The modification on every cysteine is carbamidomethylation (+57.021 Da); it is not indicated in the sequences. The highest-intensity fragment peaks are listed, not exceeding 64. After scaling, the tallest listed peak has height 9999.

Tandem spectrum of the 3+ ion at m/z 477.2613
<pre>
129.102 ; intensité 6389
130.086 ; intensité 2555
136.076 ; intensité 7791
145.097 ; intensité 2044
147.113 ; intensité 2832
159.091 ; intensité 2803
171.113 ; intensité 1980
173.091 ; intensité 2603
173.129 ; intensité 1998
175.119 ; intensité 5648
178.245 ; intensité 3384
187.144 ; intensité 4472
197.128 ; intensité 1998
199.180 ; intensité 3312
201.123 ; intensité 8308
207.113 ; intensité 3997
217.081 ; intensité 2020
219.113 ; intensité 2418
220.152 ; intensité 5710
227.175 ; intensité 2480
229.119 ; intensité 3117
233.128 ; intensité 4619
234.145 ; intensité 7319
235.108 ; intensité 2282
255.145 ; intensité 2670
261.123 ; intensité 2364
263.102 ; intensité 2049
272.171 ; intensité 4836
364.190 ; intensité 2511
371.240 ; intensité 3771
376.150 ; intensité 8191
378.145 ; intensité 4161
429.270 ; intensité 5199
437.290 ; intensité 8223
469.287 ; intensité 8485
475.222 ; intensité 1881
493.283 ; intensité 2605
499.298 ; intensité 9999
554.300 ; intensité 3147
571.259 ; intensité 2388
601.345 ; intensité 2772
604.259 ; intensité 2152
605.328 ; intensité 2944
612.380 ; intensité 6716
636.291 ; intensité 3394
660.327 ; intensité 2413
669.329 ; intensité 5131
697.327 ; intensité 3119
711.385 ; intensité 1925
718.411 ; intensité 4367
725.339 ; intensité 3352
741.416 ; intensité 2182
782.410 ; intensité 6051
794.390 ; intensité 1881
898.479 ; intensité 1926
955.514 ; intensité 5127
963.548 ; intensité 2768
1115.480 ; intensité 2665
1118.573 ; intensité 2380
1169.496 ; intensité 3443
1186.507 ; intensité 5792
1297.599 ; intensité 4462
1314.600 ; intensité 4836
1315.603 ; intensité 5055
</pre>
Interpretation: LTPYDVEIQVPR
How sure: 0.99
Not ruled out: -
PTMs: none
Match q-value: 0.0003
From protein: Uncharacterized protein (g.40604, A0A1B6EW10)
Measured neutral mass: 1428.762 Da
Fragment assignments:
136.076  imm. Y
175.119  y1
187.144  a2
197.128  b2-H2O
255.145  y2-NH3
272.171  y2
371.240  y3
376.150  PYD internal
499.298  y4
604.259  PYDVE internal
612.380  y5
741.416  y6
955.514  y8
1118.573  y9

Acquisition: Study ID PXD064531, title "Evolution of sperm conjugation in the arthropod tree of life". Sample details: organism: Cuerna striata; material: spermatostyles (pooled from several males); extract: SDS-PAGE gel slice, in-gel tryptic digest; fraction: gel slice 2. The enzyme used for digestion was trypsin. The spectra were recorded on Orbitrap Fusion Lumos.